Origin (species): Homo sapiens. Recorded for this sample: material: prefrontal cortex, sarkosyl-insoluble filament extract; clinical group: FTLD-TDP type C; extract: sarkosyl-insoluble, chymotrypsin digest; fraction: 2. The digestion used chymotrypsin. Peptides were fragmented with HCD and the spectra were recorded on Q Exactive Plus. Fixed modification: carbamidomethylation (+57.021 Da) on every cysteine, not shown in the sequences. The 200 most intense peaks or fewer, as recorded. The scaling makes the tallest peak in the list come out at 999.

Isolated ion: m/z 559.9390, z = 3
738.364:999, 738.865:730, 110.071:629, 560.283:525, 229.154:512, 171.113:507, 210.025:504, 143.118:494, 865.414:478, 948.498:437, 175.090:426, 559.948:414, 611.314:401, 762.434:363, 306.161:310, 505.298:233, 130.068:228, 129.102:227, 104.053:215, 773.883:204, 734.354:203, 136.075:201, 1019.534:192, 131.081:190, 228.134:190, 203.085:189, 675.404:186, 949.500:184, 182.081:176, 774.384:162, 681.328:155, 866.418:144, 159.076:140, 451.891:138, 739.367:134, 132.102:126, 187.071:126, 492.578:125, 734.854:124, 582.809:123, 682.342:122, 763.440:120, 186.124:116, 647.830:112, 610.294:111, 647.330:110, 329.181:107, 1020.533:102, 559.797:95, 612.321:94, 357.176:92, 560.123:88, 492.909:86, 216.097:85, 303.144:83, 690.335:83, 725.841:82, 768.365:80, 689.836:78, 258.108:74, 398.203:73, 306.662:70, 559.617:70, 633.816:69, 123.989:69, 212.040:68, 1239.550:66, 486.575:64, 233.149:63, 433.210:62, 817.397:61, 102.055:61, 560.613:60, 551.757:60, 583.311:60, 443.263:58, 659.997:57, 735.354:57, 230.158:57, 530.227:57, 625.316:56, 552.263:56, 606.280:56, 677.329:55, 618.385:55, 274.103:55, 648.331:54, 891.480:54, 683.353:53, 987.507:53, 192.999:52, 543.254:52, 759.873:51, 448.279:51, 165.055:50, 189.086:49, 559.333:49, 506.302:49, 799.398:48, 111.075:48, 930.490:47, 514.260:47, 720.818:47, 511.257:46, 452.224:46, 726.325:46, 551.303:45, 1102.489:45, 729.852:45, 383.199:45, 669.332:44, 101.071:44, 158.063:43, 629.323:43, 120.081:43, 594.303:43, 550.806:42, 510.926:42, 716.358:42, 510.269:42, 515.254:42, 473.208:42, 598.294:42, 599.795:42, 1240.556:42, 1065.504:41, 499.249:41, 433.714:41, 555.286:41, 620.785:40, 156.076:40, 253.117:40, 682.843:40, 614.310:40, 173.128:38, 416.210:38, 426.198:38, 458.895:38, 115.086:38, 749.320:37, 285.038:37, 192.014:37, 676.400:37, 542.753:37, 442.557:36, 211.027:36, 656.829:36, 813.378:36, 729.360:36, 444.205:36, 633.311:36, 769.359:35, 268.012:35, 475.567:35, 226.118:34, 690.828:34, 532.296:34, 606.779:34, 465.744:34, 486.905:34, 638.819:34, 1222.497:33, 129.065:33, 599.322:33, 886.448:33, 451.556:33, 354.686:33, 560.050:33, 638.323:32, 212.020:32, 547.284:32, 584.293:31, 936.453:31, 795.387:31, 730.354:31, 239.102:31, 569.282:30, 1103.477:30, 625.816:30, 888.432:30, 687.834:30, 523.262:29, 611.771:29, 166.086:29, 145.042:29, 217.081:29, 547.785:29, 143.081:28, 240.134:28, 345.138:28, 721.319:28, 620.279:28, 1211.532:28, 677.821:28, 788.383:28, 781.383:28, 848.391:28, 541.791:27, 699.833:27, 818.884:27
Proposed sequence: MAPERIDPSASRQGY
Confidence: 0.99
Mods: none | Theoretical neutral mass: 1676.7941 Da | Intensity explained: 29% | Bond coverage: 11 of 14 | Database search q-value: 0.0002 | Source protein: Dual specificity mitogen-activated protein kinase kinase 4 (MAP2K4, P45985) | Organism: Homo sapiens | Order not shown by the fragments: R5-D7, R12-Q13
Ion assignments:
m/z 182.081: y1
m/z 239.102: y2
m/z 523.262: y4
m/z 610.294: y5
m/z 681.328: y6
m/z 768.365: y7
m/z 865.414: y8
m/z 433.210: y8 2+
m/z 625.316: y11 2+
m/z 689.836: y12 2+
m/z 738.364: y13 2+
m/z 492.578: y13 3+
m/z 773.883: y14 2+
m/z 203.085: b2
m/z 848.391: y8-NH3
m/z 729.360: y13-H2O 2+
m/z 729.852: y13-NH3 2+
m/z 795.387: b7-H2O
m/z 175.090: a2
m/z 514.260: internal ERID
m/z 611.314: internal PERID
m/z 101.071: immonium Q
m/z 102.055: immonium E
m/z 104.053: immonium M
m/z 136.075: immonium Y
m/z 433.714: y8 2+ isotope
m/z 492.909: y13 3+ isotope
m/z 612.321: internal PERID isotope
m/z 625.816: y11 2+ isotope
m/z 690.335: y12 2+ isotope
m/z 730.354: y13-NH3 2+ isotope
m/z 738.865: y13 2+ isotope
m/z 739.367: y13 2+ 2nd isotope
m/z 774.384: y14 2+ isotope
m/z 866.418: y8 isotope